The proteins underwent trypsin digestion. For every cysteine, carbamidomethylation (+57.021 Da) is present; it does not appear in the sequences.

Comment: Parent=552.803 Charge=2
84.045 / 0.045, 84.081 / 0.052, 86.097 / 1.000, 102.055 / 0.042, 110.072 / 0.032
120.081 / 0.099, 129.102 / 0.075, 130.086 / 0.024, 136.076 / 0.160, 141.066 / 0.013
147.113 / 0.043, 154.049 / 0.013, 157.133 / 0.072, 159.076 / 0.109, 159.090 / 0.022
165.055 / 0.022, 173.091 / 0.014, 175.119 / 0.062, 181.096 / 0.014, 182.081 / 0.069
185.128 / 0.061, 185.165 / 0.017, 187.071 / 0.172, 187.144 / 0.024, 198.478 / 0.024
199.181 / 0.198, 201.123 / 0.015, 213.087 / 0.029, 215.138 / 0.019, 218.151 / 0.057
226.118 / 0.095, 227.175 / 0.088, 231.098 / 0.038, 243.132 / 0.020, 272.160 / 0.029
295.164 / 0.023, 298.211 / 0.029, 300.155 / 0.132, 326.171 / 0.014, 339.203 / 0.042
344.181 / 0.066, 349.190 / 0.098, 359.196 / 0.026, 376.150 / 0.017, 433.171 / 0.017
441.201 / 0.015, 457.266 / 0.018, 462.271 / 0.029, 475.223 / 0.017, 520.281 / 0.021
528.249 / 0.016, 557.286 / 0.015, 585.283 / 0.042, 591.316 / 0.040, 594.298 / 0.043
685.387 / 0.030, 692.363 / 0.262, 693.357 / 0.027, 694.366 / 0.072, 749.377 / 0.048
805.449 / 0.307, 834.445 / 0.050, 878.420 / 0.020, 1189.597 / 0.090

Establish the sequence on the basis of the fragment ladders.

The precursor at m/z 552.803 with charge 2+ has a neutral mass of 1103.591 Da.

y ladder from the C-terminus, baseline water + proton = 19.018:
y1 147.113: +128.095 = K
y2 218.151: +71.038 = A
y3 349.190: +131.039 = M
y4 462.271: +113.081 = L/I
y5 591.316: +129.045 = E
y6 692.363: +101.047 = T
y7 805.449: +113.086 = L/I
Spacing between the final y ion and MH+: 299.15 = perhaps L/I + W (order unknown)

Beginning at a proton (1.007), read the b ions from the N-terminus:
b? 187.071: +186.064 = perhaps W, or A + D, or E + G (order unknown)
b? 300.155: +113.084 = L/I

Sequence with mass gaps: <gap 186.064>LLTELMAK. L stands for leucine or isoleucine, which have the same mass.

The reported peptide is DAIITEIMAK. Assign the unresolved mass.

186.064 Da is DA, whose residues add up to 186.064.
The whole peptide comes to 1103.590 Da, against 1103.591 measured.

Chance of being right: 99%
Marked peaks:
  84.045 imm E-H2O
  84.081 imm K-NH3
  86.097 imm L/I
  102.055 imm E
  129.102 y(1)-H2O
  130.086 y(1)-NH3
  147.113 y(1)
  157.133 AI-CO internal
  159.076 a(2)
  185.128 AI internal
  187.071 b(2)
  187.144 IT-CO internal
  199.181 II-CO internal
  201.123 y(2)-NH3
  213.087 TE-H2O internal
  215.138 IT internal
  218.151 y(2)
  227.175 II internal
  231.098 TE internal
  243.132 EI internal
  272.160 a(3)
  298.211 AII internal
  300.155 b(3)
  326.171 ITE-H2O internal
  344.181 ITE internal
  349.190 y(3)
  457.266 IITE internal
  462.271 y(4)
  475.223 TEIM internal
  591.316 y(5)
  692.363 y(6)
  805.449 y(7)